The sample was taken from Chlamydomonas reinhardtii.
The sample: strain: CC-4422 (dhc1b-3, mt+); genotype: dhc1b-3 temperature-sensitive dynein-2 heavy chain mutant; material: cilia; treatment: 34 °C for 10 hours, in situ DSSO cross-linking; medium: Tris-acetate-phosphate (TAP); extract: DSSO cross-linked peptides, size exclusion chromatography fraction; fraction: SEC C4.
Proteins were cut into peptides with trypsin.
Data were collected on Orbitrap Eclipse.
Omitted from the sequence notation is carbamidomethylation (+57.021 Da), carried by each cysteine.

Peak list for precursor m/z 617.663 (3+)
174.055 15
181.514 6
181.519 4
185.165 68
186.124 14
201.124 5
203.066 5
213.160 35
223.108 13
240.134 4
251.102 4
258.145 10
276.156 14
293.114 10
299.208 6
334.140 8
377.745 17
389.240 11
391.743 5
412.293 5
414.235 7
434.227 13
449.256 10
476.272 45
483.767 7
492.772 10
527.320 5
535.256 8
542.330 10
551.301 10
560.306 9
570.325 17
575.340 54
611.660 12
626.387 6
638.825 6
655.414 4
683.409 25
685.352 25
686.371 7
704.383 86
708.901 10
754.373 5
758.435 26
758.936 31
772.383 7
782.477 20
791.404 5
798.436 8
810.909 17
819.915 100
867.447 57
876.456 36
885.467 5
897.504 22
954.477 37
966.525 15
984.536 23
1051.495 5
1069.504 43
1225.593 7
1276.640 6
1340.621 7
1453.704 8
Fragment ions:
- y15++, 819.915
- y6, 704.383
- a2, 185.165
- y7, 867.447
- y5, 575.340
- y4, 476.272
- y9, 1069.504
- y8, 954.477
- y16++, 876.456
- b2, 213.160
- b7, 683.409
- b10, 984.536
- b9, 897.504
- b8, 782.477
- y15-H2O++, 810.909
- b10-H2O, 966.525
- int GK, 186.124
- y2, 276.156
- y7++, 434.227
- int SY-CO, 223.108
- prec-H2O+++, 611.660
- y3, 389.240
- b10++, 492.772
- b9++, 449.256
- y2-H2O, 258.145
- int YE, 293.114
- y13, 1453.704
- y9++, 535.256
- y11, 1225.593
- y6-H2O, 686.371
- b10-H2O++, 483.767
- int GKLD, 414.235
- y12, 1340.621
- b12++, 638.825
- int LGK, 299.208
- b6, 626.387
- b12, 1276.640
- int SL, 201.124
- b8++, 391.743
- int DS, 203.066
- y9-H2O, 1051.495
- y14++, 791.404
- int LGKL, 412.293
- a7, 655.414
- int SY, 251.102
Candidate peptides:
- VLGKLDGVDSYEVSLEK (0.99)
Theoretical neutral mass: 1849.9673 Da | Intensity explained: 80% | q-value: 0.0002 | Protein: Putative copper chaperone (Atx1, Q9FYV4) | Position in protein: 23-39